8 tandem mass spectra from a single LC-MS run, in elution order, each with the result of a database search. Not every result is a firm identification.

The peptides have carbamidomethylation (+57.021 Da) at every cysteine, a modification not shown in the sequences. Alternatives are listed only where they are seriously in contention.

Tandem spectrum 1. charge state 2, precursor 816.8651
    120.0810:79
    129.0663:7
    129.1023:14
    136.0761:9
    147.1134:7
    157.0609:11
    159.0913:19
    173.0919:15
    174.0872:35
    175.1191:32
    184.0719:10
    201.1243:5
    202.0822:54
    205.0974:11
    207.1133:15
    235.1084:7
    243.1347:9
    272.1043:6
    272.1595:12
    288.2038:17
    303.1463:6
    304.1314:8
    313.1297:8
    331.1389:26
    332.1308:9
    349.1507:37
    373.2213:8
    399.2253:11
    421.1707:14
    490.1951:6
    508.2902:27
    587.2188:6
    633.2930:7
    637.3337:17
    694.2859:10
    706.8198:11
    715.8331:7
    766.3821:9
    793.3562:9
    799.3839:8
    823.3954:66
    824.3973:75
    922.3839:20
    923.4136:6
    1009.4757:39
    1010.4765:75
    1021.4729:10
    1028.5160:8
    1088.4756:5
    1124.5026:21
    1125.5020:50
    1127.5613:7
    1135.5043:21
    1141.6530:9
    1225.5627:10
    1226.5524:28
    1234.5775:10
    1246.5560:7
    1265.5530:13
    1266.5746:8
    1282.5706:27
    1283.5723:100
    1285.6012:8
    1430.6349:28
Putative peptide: NSFGTDWGEEGYLR as its M+2 isotope (prob. 99%)
Precursor neutral mass: 1631.716 Da (M+2 peak)
Identified fragments:
  175.1191 y1
  288.2038 y2
  508.2902 y4
  637.3337 y5
  766.3821 y6
  823.3954 y7
  1009.4757 y8
  1124.5026 y9
  1225.5627 y10
  1282.5706 y11
  202.0822 b2
  349.1507 b3
  1265.5530 y11-NH3
  184.0719 b2-H2O
  331.1389 b3-H2O
  490.1951 b5-NH3
  174.0872 a2
  205.0974 internal-FG
  207.1133 internal-SF-CO
  235.1084 internal-SF
  421.1707 internal-FGTD
  120.0810 immonium F
  136.0761 immonium Y
  159.0913 immonium W
  824.3973 y7 iso1
  1010.4765 y8 iso1
  1125.5020 y9 iso1
  1283.5723 y11 iso1

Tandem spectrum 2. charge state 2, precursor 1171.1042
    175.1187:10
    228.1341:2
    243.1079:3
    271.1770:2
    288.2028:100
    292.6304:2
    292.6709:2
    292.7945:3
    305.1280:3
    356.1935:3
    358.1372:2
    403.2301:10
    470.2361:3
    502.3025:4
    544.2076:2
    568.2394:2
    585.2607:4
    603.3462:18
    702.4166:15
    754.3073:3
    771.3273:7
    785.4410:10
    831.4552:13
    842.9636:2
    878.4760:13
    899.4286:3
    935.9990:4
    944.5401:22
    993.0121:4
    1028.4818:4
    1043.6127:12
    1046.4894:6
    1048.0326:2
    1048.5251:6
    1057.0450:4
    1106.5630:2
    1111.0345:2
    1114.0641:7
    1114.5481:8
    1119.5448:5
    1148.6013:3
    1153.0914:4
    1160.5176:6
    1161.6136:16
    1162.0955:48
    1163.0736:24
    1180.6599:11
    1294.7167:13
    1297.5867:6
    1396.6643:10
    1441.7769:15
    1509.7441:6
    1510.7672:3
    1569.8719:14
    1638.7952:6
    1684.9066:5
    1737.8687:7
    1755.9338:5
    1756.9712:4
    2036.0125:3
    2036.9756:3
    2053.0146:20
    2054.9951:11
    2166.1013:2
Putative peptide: INQNDADKFNHVLEVTVDLR as its M+1 isotope (prob. 99%)
Precursor neutral mass: 2340.194 Da (M+1 peak)
Identified fragments:
  175.1187 y1
  288.2028 y2
  403.2301 y3
  502.3025 y4
  603.3462 y5
  702.4166 y6
  831.4552 y7
  944.5401 y8
  1043.6127 y9
  1180.6599 y10
  1294.7167 y11
  1441.7769 y12
  1569.8719 y13
  785.4410 y13++
  1684.9066 y14
  842.9636 y14++
  1755.9338 y15
  878.4760 y15++
  935.9990 y16++
  993.0121 y17++
  1057.0450 y18++
  1114.0641 y19++
  228.1341 b2
  356.1935 b3
  470.2361 b4
  585.2607 b5
  771.3273 b7
  899.4286 b8
  1046.4894 b9
  1160.5176 b10
  1297.5867 b11
  1396.6643 b12
  1509.7441 b13
  1638.7952 b14
  1737.8687 b15
  2053.0146 b18
  2166.1013 b19
  271.1770 y2-NH3
  1048.0326 y18-H2O++
  1048.5251 y18-NH3++
  568.2394 b5-NH3
  754.3073 b7-NH3
  1028.4818 b9-H2O
  1161.6136 parent-H2O++
  1162.0955 parent-NH3++
  243.1079 internal-NQ
  358.1372 internal-QND

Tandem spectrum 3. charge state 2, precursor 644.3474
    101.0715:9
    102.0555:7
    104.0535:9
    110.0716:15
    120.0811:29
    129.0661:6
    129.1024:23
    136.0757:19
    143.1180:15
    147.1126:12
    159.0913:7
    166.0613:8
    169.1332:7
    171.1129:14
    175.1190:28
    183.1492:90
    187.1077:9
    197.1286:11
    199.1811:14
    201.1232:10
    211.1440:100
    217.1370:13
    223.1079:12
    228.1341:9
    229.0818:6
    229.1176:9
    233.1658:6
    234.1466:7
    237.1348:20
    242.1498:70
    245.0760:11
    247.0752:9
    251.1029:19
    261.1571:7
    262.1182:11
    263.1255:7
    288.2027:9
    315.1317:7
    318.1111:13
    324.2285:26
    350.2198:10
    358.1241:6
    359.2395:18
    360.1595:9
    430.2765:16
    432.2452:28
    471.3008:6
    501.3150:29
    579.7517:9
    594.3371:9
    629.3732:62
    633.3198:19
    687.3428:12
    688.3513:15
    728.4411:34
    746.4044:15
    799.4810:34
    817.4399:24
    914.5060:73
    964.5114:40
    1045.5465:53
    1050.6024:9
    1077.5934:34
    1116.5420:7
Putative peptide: GAIMDAVQAAALR as its M+1 isotope (prob. 99%)
Precursor neutral mass: 1286.680 Da (M+1 peak)
Identified fragments:
  175.1190 y1
  288.2027 y2
  359.2395 y3
  430.2765 y4
  501.3150 y5
  629.3732 y6
  728.4411 y7
  799.4810 y8
  914.5060 y9
  1045.5465 y10
  129.0661 b2
  242.1498 b3
  101.0715 a2
  318.1111 internal-MDA
  360.1595 internal-IMD
  104.0535 immonium M

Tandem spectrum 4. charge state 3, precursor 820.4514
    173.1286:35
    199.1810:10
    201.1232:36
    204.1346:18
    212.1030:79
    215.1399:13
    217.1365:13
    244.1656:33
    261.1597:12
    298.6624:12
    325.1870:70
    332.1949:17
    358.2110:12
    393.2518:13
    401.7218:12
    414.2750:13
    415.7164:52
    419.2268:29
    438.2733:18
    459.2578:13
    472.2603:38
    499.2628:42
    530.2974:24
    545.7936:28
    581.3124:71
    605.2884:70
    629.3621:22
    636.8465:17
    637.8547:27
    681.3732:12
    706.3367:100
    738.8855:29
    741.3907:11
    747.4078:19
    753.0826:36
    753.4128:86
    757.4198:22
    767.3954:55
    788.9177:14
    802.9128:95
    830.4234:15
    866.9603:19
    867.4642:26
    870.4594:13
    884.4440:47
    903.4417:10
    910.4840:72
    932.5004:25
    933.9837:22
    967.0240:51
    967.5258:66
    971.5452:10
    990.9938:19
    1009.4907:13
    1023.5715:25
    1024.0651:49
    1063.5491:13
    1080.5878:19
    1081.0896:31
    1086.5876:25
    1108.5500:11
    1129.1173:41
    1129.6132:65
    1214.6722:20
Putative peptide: VTPNLLSYQNIKDTLQVATNPK as its M+2 isotope (prob. 98%)
Precursor neutral mass: 2458.332 Da (M+2 peak)
Identified fragments:
  244.1656 y2
  358.2110 y3
  459.2578 y4
  530.2974 y5
  629.3621 y6
  757.4198 y7
  971.5452 y9
  1086.5876 y10
  1214.6722 y11
  866.9603 y15++
  910.4840 y16++
  967.0240 y17++
  1023.5715 y18++
  1080.5878 y19++
  1129.1173 y20++
  753.0826 y20+++
  201.1232 b2
  870.4594 b8-H2O
  173.1286 a2
  325.1870 internal-PNL
  438.2733 internal-PNLL
  753.4128 y20+++ iso1
  867.4642 y15++ iso1
  967.5258 y17++ iso1
  1024.0651 y18++ iso1
  1081.0896 y19++ iso1
  1129.6132 y20++ iso1

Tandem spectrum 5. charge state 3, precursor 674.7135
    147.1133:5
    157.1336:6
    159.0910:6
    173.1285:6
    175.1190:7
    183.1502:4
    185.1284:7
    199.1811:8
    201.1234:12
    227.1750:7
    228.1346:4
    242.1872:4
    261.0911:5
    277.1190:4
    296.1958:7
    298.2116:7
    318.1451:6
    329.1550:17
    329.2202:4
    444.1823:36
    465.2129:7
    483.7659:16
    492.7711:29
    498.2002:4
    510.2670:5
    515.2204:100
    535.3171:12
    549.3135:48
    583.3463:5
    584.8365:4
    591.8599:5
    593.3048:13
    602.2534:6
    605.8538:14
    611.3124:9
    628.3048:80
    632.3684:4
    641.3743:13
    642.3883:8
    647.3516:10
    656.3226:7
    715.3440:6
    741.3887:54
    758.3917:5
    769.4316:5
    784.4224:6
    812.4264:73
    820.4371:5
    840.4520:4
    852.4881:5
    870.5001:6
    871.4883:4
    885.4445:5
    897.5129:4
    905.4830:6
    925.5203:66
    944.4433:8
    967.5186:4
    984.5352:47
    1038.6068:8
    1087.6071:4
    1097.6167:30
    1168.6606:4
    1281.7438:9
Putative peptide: ISLKPETTNLLALLADN[-17.0265]GR (prob. 75%)
Precursor neutral mass: 2021.119 Da
Identified fragments:
  175.1190 y1
  329.1550 y3
  444.1823 y4
  515.2204 y5
  628.3048 y6
  741.3887 y7
  812.4264 y8
  201.1234 b2
  870.5001 b8
  984.5352 b9
  492.7711 b9++
  1097.6167 b10
  549.3135 b10++
  605.8538 b11++
  1281.7438 b12
  641.3743 b12++
  296.1958 b3-H2O
  852.4881 b8-H2O
  483.7659 b9-H2O++
  632.3684 b12-H2O++
  173.1285 a2
  157.1336 internal-LA-CO
  185.1284 internal-LA
  199.1811 internal-LL-CO
  227.1750 internal-LL
  228.1346 internal-NL
  242.1872 internal-LK
  298.2116 internal-LLA
  329.2202 internal-SLK
  656.3226 internal-PETTNL

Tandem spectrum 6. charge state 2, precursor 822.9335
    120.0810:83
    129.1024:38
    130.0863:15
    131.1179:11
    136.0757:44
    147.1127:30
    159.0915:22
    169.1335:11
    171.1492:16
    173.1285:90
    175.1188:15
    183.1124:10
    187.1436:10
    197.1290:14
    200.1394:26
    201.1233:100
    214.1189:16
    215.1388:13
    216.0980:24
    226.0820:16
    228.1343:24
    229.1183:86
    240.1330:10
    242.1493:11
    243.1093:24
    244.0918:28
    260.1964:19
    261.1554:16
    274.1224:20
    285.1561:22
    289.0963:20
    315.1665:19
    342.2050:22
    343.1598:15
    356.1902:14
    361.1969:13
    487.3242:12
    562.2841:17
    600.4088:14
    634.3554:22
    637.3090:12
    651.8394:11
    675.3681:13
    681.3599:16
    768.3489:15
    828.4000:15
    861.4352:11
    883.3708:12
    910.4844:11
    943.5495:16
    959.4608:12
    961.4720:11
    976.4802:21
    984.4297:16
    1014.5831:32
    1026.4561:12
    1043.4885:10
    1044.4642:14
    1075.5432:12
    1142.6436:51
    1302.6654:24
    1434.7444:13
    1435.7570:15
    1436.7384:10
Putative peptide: DILCGAADEVLQVLK as its M+1 isotope (prob. 90%)
Precursor neutral mass: 1643.852 Da (M+1 peak)
Identified fragments:
  147.1127 y1
  260.1964 y2
  487.3242 y4
  600.4088 y5
  943.5495 y8
  1014.5831 y9
  1142.6436 y11
  1302.6654 y12
  651.8394 y12++
  229.1183 b2
  342.2050 b3
  1044.4642 b10
  129.1024 y1-H2O
  130.0863 y1-NH3
  1026.4561 b10-H2O
  201.1233 a2
  289.0963 internal-CGA

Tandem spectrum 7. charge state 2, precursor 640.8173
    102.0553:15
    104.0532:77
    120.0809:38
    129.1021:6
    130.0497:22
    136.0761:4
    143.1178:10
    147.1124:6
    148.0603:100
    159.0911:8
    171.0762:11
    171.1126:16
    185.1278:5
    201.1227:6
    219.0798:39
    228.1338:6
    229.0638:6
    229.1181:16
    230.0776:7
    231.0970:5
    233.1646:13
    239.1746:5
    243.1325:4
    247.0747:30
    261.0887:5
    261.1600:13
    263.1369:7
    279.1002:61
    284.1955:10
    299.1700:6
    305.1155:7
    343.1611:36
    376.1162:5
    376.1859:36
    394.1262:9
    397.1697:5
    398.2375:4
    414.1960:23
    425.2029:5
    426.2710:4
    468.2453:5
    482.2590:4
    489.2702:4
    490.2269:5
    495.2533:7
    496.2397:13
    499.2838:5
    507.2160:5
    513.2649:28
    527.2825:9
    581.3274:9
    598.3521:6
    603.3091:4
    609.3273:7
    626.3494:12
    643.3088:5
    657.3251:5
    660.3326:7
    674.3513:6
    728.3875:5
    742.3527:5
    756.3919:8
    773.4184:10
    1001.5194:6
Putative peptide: VALNDIFLDME as its M+1 isotope (prob. 99%)
Precursor neutral mass: 1279.620 Da (M+1 peak)
Identified fragments:
  148.0603 y1
  279.1002 y2
  394.1262 y3
  507.2160 y4
  171.1126 b2
  284.1955 b3
  398.2375 b4
  513.2649 b5
  626.3494 b6
  773.4184 b7
  1001.5194 b9
  130.0497 y1-H2O
  261.0887 y2-H2O
  376.1162 y3-H2O
  495.2533 b5-H2O
  496.2397 b5-NH3
  609.3273 b6-NH3
  756.3919 b7-NH3
  143.1178 a2
  598.3521 a6
  185.1278 internal-AL
  201.1227 internal-DI-CO
  219.0798 internal-DM-CO
  228.1338 internal-LN
  229.1181 internal-DI
  230.0776 internal-ND
  233.1646 internal-IF-CO
  247.0747 internal-DM
  261.1600 internal-IF
  299.1700 internal-ALN
  343.1611 internal-LND
  376.1859 internal-DIF
  414.1960 internal-ALND
  489.2702 internal-DIFL
  490.2269 internal-NDIF
  102.0553 immonium E
  104.0532 immonium M
  120.0809 immonium F

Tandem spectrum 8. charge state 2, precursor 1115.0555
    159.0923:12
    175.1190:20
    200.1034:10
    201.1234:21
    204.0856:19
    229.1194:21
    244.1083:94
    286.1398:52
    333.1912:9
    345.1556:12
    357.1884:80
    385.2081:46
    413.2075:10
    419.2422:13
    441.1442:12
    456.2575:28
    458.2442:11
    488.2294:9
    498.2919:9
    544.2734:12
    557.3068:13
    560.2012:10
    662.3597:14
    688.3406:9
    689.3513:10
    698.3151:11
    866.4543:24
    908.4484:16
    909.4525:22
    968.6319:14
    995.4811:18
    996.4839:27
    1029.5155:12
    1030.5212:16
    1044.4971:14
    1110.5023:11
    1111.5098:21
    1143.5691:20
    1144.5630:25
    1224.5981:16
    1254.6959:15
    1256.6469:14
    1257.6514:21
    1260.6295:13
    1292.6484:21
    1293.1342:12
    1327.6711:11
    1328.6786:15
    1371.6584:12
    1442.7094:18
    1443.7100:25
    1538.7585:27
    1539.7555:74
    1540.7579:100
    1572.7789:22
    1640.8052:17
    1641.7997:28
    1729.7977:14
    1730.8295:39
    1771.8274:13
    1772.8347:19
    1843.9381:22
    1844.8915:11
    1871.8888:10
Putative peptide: DIGVISAEDALNYGFSGVMLR as its M+2 isotope (prob. 98%)
Precursor neutral mass: 2228.096 Da (M+2 peak)
Identified fragments:
  175.1190 y1
  419.2422 y3
  662.3597 y6
  866.4543 y8
  1029.5155 y9
  1143.5691 y10
  1256.6469 y11
  1327.6711 y12
  1442.7094 y13
  229.1194 b2
  286.1398 b3
  385.2081 b4
  498.2919 b5
  201.1234 a2
  1030.5212 y9 iso1
  1144.5630 y10 iso1
  1257.6514 y11 iso1
  1328.6786 y12 iso1
  1443.7100 y13 iso1

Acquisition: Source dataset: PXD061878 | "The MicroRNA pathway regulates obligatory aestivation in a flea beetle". The origin of the sample is Psylliodes chrysocephalus. Experimental condition: material: whole body, adult females (pool of 4). The protease here was trypsin. These are HCD spectra acquired on Q Exactive.